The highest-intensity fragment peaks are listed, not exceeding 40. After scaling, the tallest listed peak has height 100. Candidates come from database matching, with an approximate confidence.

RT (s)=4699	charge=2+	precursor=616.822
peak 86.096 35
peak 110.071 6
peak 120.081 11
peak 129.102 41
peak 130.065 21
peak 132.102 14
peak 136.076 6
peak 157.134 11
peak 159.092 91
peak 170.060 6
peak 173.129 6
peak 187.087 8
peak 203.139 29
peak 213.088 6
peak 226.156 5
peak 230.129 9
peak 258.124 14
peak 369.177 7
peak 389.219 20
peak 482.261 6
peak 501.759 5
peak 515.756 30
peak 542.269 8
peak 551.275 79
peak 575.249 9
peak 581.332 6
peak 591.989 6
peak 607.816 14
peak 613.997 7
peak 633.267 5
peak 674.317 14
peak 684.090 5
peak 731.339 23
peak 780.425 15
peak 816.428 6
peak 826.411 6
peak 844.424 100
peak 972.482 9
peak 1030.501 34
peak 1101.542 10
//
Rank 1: KM(ox)SPDVGIWAI (0.99)
Mods: oxidation on M2 | Elemental formula: C56H89N13O16S | Species: Homo sapiens | Observed mass: 1231.629 Da | Order not fixed by the main ion series: K1-D5
Labelled peaks: 844.424 = b8+; 159.092 = imm(W); 551.275 = b10++; 86.096 = imm(L/I); 1030.501 = b9+; 515.756 = b9++; 203.139 = y2+; 731.339 = b7+; 389.219 = y3+; 780.425 = b8-CH4SO+; 258.124 = b2-H2O+; 607.816 = precursor-H2O++; 674.317 = b6+; 132.102 = y1+; 1101.542 = b10+; 575.249 = b5+; 542.269 = b10-H2O++; 369.177 = PDVG internal; 213.088 = PD internal; 826.411 = b8-H2O+; 482.261 = PDVGI internal; 816.428 = a8+

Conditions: Source species: Homo sapiens. There was no protease digestion in this experiment. How were the spectra acquired? On Orbitrap Fusion, using HCD.